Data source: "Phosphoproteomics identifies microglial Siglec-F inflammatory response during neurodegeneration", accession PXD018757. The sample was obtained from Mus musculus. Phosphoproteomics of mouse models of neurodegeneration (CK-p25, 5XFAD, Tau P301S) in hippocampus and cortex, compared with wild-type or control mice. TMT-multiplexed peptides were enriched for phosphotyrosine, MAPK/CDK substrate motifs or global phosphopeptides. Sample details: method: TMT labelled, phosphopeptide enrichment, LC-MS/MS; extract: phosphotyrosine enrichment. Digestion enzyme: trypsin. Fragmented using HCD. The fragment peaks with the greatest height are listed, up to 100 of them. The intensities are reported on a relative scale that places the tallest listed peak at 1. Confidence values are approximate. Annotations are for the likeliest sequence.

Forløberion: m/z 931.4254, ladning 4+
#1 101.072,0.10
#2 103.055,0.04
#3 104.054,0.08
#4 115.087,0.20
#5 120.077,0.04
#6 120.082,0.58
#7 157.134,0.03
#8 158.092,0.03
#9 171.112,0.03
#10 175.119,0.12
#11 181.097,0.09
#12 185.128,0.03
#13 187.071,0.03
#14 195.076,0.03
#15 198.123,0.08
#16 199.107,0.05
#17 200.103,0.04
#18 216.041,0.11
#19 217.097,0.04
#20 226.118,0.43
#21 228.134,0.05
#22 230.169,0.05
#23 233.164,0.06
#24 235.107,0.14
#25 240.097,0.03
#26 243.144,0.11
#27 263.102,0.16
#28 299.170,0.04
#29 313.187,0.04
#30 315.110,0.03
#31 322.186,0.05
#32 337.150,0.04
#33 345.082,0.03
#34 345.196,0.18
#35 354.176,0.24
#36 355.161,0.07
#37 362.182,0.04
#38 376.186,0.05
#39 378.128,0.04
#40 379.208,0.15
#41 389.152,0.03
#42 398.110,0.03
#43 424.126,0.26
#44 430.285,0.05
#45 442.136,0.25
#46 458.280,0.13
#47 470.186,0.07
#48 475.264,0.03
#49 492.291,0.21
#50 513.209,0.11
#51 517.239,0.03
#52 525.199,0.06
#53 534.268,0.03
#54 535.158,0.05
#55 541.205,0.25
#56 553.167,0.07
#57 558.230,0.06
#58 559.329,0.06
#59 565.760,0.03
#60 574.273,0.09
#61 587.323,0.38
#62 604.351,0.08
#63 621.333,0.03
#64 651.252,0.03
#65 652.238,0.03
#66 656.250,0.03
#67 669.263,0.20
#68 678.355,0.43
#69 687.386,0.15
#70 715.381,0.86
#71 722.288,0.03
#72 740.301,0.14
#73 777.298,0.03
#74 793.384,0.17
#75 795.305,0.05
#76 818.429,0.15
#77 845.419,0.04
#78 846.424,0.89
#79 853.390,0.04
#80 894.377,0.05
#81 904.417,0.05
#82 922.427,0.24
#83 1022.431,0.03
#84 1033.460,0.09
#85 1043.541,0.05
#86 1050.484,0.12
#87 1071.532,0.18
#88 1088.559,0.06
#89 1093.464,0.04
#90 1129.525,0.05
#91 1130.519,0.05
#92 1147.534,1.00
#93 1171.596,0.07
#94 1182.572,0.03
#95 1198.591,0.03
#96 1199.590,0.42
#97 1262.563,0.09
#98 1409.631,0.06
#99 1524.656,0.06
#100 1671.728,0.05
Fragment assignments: y1 = 175.119 | y2 = 322.186 | y3 = 379.208 | y4 = 492.291 | y5 = 621.333 | y6 = 678.355 | y7 = 793.384 | y8 = 922.427 | y9 = 1050.484 | y10 = 1147.534 | y10^2+ = 574.273 | y11 = 1262.563 | y12 = 1409.631 | y13 = 1524.656 | y14 = 1671.728 | b1 = 345.196 | b2 = 458.280 | b3 = 587.323 | b4 = 715.381 | b5 = 846.424 | b7 = 1071.532 | b8 = 1199.590 | y1-NH3 = 158.092 | y3-NH3 = 362.182 | y4-NH3 = 475.264 | y8-H2O = 904.417 | y9-NH3 = 1033.460 | y10-H2O = 1129.525 | y10-NH3 = 1130.519 | y10-NH3^2+ = 565.760 | b8-NH3 = 1182.572 | a2 = 430.285 | a3 = 559.329 | a4 = 687.386 | a5 = 818.429 | a7 = 1043.541 | a8 = 1171.596 | int. AL-CO = 157.134 | int. LG = 171.112 | int. PT-H2O = 181.097 | int. AL = 185.128 | int. GE = 187.071 | int. PQ-CO = 198.123 | int. PT = 199.107 | int. QA = 200.103 | int. PQ = 226.118 | int. VQ = 228.134 | int. FD-CO = 235.107 | int. FD = 263.102 | int. VQA = 299.170 | int. QAL = 313.187 | int. PQE-H2O = 337.150 | int. TY(+79.97) = 345.082 | int. PQQ = 354.176 | int. PQE = 355.161 | int. LFD = 376.186 | int. DFD = 378.128 | int. PTY(+79.97)-H2O = 424.126 | int. PTY(+79.97) = 442.136 | int. DPQE = 470.186 | int. FDFD = 525.199 | int. PTY(+79.97)V = 541.205 | int. PQEDGE = 656.250 | int. PTY(+79.97)VQ = 669.263 | int. PTY(+79.97)VQA = 740.301 | int. PQQPTY(+79.97) = 795.305 | imm(Q) = 101.072 | imm(M) = 104.054 | imm(F) = 120.082 | imm(Y(ph)) = 216.041 | tag ion = 230.169
Call: (+229.16)-DIEQMPQQPTY(+79.97)VQALFDFDPQEDGELGFR (0.75); or (+229.16)-DIEQMPQQPT(+79.97)YVQALFDFDPQEDGELGFR (0.25)
Too few site-determining ions to place the modification firmly.
Source protein: Growth factor receptor-bound protein 2 (Grb2, Q60631)
Protein's organism: Mus musculus